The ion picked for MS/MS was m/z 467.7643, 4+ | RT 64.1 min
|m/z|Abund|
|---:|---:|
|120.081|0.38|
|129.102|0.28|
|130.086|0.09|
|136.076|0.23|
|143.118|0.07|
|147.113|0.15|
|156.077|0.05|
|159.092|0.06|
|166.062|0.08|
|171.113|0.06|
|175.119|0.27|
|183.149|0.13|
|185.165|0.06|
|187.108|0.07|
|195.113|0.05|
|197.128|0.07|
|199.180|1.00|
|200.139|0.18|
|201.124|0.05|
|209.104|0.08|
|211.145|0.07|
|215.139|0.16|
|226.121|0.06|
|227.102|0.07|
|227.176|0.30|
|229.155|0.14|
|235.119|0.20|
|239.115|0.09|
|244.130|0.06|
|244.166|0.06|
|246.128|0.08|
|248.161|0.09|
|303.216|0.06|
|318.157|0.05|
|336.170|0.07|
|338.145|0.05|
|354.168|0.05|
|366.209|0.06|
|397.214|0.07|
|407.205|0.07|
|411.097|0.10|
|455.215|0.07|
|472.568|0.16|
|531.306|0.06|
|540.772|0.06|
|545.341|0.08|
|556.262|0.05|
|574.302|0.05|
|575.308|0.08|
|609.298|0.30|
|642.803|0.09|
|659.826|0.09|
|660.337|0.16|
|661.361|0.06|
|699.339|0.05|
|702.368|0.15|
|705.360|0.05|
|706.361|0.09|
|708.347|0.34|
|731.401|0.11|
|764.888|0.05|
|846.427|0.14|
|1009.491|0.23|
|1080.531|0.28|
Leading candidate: LLIIPTHAYDADEIKR (confidence 0.99)
Modifications: none
Precursor mass error: +4.1 ppm
Matched intensity: 54%
Cleavages seen: 12 of 15
Fragment assignments:
imm(Y): 136.076
y1: 175.119
IP-28 internal: 183.149
a2: 199.180
y3-17^2: 200.139
HA internal: 209.104
IP internal: 211.145
b2: 227.176
TH internal: 239.115
y2: 303.216
y6^2: 366.209
PTHA internal: 407.205
y12^3: 472.568
y9^2: 540.772
y4: 545.341
y10^2: 609.298
y11^2: 659.826
y12-18^2: 699.339
y12^2: 708.347
y6: 731.401
y13^2: 764.888
y7: 846.427
y8: 1009.491
y9: 1080.531

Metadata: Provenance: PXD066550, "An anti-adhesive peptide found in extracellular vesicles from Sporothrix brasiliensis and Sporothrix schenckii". The origin of the sample is Sporothrix sp. Proteins were digested with trypsin. Data were collected with HCD fragmentation on Orbitrap Exploris 480.